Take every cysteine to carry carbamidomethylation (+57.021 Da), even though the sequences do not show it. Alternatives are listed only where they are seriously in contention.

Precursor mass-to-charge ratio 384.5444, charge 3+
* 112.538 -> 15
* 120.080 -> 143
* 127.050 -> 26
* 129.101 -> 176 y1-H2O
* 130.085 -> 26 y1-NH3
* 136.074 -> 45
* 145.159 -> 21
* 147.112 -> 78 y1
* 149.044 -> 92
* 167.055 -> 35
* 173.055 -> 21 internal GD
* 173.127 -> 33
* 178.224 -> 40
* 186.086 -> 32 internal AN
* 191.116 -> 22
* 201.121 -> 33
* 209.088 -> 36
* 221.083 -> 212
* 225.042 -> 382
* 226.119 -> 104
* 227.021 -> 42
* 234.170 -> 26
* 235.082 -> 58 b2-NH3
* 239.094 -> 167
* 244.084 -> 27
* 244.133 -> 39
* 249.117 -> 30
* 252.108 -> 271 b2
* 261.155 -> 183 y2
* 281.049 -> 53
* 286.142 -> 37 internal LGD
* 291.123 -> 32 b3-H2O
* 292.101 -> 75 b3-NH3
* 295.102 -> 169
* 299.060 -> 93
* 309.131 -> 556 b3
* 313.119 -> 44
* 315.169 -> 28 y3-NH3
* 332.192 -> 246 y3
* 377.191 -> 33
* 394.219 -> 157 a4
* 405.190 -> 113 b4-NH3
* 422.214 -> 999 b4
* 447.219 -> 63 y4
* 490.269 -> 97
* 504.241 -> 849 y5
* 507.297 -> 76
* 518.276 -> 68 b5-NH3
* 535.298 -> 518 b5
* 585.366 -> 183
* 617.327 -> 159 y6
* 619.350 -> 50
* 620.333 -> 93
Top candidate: NHGIILGDANK (confident)
Mass error: +1.6 ppm; Share of listed intensity explained: 66%; Bond coverage: 9 of 10; Neutral mass: 1150.611 Da; Residues the ladder does not order: N1-H2

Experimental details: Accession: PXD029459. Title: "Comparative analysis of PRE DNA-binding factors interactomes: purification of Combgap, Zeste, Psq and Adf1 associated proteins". Derived from Drosophila melanogaster. Conditions of this sample: strain: S2 cells; material: nuclear extract; extract: immunoprecipitation eluate. Protease used: trypsin. MS/MS acquired on Orbitrap Fusion Lumos.